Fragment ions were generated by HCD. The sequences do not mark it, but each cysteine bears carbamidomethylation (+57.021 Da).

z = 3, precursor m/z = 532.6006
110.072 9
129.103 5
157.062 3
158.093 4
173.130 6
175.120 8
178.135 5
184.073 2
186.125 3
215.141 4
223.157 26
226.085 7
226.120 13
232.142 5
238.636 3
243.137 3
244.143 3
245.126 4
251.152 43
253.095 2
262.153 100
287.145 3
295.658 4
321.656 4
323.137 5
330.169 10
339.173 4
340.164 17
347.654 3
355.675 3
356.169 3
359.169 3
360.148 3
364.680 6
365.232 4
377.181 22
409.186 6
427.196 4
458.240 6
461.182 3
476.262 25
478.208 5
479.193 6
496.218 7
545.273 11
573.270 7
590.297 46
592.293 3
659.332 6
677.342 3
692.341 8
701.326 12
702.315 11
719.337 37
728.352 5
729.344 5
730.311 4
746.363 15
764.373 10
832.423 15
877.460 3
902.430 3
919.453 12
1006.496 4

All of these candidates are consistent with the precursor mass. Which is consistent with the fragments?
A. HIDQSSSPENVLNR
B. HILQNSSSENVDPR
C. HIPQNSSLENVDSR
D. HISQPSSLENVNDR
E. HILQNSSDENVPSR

Answer: C

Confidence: near certain
Marked peaks: {"110.072": "immonium H", "158.093": "y1-NH3", "175.120": "y1", "215.141": "int LE-CO", "223.157": "a2", "226.120": "int PQ", "238.636": "b4++", "243.137": "int LE", "244.143": "y2-H2O", "245.126": "y2-NH3", "251.152": "b2", "262.153": "y2", "287.145": "b5-NH3++", "295.658": "b5++", "330.169": "b6-H2O++", "339.173": "b6++", "340.164": "int PQN", "359.169": "y3-H2O", "377.181": "y3", "427.196": "int PQNS", "458.240": "y4-H2O", "476.262": "b4", "573.270": "y5-NH3", "590.297": "y5", "659.332": "b6-H2O", "677.342": "b6", "701.326": "y6-H2O", "702.315": "y6-NH3", "719.337": "y6", "746.363": "b7-H2O", "764.373": "b7", "832.423": "y7", "877.460": "b8", "902.430": "y8-NH3", "919.453": "y8", "1006.496": "b9"}